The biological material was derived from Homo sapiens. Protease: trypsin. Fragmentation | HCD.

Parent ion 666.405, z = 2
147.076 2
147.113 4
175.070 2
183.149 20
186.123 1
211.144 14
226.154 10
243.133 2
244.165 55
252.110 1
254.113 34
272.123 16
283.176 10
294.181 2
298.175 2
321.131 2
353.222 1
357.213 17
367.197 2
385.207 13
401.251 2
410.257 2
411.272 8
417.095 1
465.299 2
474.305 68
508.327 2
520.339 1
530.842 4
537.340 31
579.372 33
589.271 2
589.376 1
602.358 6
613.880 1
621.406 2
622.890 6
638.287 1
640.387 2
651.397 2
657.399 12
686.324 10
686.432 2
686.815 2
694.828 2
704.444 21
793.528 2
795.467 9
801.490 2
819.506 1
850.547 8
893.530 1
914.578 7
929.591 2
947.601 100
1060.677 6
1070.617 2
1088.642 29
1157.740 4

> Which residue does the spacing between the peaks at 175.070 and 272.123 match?
They sit 97.053 apart, and that matches proline (P) (residue mass 97.053).

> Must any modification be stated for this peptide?
No, none.

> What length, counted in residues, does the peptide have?
13 residues.

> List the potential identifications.
1. SSPLPGKKPPVPK (very high)

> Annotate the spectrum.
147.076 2 a2
147.113 4 y1
175.070 2 b2
183.149 20 internal PL-28
186.123 1 internal GK
211.144 14 internal PL
226.154 10 y2-18
243.133 2 ?
244.165 55 y2
252.110 1 ?
254.113 34 b3-18
272.123 16 b3
283.176 10 internal PGK
294.181 2 internal PPV
298.175 2 internal SPL
321.131 2 ?
353.222 1 ?
357.213 17 a4
367.197 2 b4-18
385.207 13 b4
401.251 2 ?
410.257 2 ?
411.272 8 internal PGKK
417.095 1 ?
465.299 2 ?
474.305 68 y9^2+
508.327 2 ?
520.339 1 ?
530.842 4 y10^2+
537.340 31 y5
579.372 33 y11^2+
589.271 2 ?
589.376 1 ?
602.358 6 ?
613.880 1 y12-18^2+
621.406 2 internal PLPGKK
622.890 6 y12^2+
638.287 1 ?
640.387 2 ?
651.397 2 ?
657.399 12 p-18^2+
686.324 10 ?
686.432 2 ?
686.815 2 ?
694.828 2 ?
704.444 21 ?
793.528 2 y7
795.467 9 b8
801.490 2 ?
819.506 1 ?
850.547 8 y8
893.530 1 ?
914.578 7 ?
929.591 2 ?
947.601 100 y9
1060.677 6 y10
1070.617 2 ?
1088.642 29 b11
1157.740 4 y11

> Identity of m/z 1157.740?
Peak at m/z 1157.740, assigned y11: the last 11 residues (PLPGKKPPVPK), charge 1+.